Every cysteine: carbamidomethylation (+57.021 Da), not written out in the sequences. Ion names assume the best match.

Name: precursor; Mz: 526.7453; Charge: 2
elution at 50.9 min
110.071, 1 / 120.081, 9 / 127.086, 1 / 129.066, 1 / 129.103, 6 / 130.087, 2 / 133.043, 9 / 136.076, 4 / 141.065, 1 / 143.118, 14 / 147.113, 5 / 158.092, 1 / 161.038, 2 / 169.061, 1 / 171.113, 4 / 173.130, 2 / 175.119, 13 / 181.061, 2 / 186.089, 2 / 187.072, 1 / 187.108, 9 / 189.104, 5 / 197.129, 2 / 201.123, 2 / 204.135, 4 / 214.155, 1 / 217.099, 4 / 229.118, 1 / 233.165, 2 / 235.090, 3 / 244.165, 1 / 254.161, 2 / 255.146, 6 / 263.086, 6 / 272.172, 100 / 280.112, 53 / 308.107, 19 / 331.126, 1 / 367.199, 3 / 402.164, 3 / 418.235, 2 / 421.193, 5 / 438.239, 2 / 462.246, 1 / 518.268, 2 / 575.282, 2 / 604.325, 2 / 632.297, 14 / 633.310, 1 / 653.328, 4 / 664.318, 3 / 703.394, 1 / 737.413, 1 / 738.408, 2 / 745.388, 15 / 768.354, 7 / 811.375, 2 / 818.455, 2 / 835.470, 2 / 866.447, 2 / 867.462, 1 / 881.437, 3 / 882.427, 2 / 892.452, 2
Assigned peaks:
m/z 175.119: y1
m/z 272.172: y2
m/z 575.282: y5
m/z 632.297: y6
m/z 745.388: y7
m/z 892.452: y8
m/z 308.107: b2
m/z 421.193: b3
m/z 158.092: y1-17
m/z 254.161: y2-18
m/z 255.146: y2-17
m/z 133.043: a1
m/z 280.112: a2
m/z 143.118: internal LG-28
m/z 171.113: internal LG
m/z 120.081: imm F
Likeliest peptide: CFLGSTDPR
Reliability: 0.99
Molecular formula: C44H69N13O15S; Mass error: +0.3 ppm; Share of listed intensity explained: 68%; Precursor neutral mass: 1051.476 Da

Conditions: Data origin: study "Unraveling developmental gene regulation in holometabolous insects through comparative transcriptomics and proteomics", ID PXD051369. The sample material stems from Bombyx mori. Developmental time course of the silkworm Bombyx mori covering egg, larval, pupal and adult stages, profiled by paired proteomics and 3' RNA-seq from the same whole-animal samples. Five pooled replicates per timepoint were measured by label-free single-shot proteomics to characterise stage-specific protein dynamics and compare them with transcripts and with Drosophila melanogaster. Digestion: trypsin. Setup: Orbitrap Exploris 480, HCD.